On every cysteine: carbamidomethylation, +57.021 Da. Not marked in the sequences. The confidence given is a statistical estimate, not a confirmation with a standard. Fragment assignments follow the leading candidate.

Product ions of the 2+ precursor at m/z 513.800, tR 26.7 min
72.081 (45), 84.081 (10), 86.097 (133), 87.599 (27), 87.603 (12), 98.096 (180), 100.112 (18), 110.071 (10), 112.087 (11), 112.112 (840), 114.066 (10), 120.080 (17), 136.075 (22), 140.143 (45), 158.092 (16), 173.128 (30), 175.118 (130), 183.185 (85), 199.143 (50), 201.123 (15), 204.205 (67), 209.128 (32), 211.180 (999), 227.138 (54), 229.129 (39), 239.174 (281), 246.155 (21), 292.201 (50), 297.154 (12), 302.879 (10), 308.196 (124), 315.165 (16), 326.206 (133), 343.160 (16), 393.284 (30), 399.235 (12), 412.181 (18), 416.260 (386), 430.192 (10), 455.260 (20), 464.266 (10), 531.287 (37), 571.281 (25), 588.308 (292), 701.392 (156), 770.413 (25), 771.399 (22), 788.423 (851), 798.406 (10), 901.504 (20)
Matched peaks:
* 211.180 = a2
* 788.423 = y8
* 416.260 = y4
* 588.308 = y6
* 239.174 = b2
* 98.096 = a1
* 701.392 = y7
* 86.097 = imm(L/I)
* 326.206 = b3
* 175.118 = y1
* 308.196 = b3-H2O
* 72.081 = imm(V)
* 229.129 = y2-NH3
* 531.287 = y5
* 173.128 = int LS-CO
* 770.413 = y8-H2O
* 571.281 = y6-NH3
* 771.399 = y8-NH3
* 246.155 = y2
* 901.504 = y9
* 158.092 = y1-NH3
* 343.160 = int IGDG
* 201.123 = int LS
* 399.235 = y4-NH3
* 112.087 = imm(R-NH3)
Sequence: (+26.02)-VLSIGDGIAR
Reliability: 85%
PTMs: an acetaldehyde adduct on the N-terminus
Calculated monoisotopic mass: 1025.5869 Da
Matched intensity: 73%
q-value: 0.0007
Protein match: ATP synthase F(1) complex subunit alpha, mitochondrial (Atp5f1a, Q03265)
Protein positions: 74-83
Protein's organism: Mus musculus
Measured neutral mass: 1025.585 Da

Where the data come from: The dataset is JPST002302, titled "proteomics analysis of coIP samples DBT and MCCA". The sample is from Mus musculus. Proteolysis: trypsin. How were the spectra acquired? On Q Exactive, using HCD.